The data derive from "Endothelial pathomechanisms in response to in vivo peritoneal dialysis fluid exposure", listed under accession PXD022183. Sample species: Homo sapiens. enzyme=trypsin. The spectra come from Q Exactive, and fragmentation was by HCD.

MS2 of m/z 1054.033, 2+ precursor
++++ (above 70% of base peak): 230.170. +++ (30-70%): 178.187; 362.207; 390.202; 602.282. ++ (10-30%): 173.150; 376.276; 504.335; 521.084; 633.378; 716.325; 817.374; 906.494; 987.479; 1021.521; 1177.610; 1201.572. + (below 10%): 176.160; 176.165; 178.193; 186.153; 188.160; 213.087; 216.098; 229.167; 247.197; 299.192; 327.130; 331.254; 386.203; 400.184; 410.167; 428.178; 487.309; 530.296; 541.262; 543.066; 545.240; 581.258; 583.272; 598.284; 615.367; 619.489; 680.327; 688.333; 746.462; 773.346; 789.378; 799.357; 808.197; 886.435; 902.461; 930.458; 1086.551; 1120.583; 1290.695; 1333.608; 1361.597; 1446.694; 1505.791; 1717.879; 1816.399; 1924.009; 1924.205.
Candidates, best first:
#1 (tmt)-C(cam)PDNTLGVDC(cam)IEQK(tmt)	confident, 99%
Modified residues: a TMT 6/10/11-plex tag on the N-terminus, carbamidomethylation on C1, carbamidomethylation on C10 and a TMT 6/10/11-plex tag on K14 | Elemental formula: C82[13C]8H149N21[15N]2O30S2 | Monoisotopic mass: 2106.0491 Da | Cleavages seen: 12 of 13 | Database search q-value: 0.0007 | From protein: Nidogen-1 (NID1, P14543) | Species: Homo sapiens | Residues whose order the peaks leave open: P2-D3
Peak annotations: 376.276: y1 | 504.335: y2 | 633.378: y3 | 746.462: y4 | 906.494: y5 | 1021.521: y6 | 1120.583: y7 | 1177.610: y8 | 1290.695: y9 | 1505.791: y11 | 1717.879: y13 | 390.202: b1 | 602.282: b3 | 716.325: b4 | 817.374: b5 | 930.458: b6 | 987.479: b7 | 1086.551: b8 | 1201.572: b9 | 1361.597: b10 | 487.309: y2-NH3 | 615.367: y3-H2O | 799.357: b5-H2O | 362.207: a1 | 688.333: a4 | 789.378: a5 | 902.461: a6 | 1333.608: a10 | 213.087: internal PD | 216.098: internal NT | 327.130: internal PDN | 386.203: internal NTLG | 428.178: internal PDNT | 541.262: internal PDNTL | 598.284: internal PDNTLG | 230.170: cleaved tag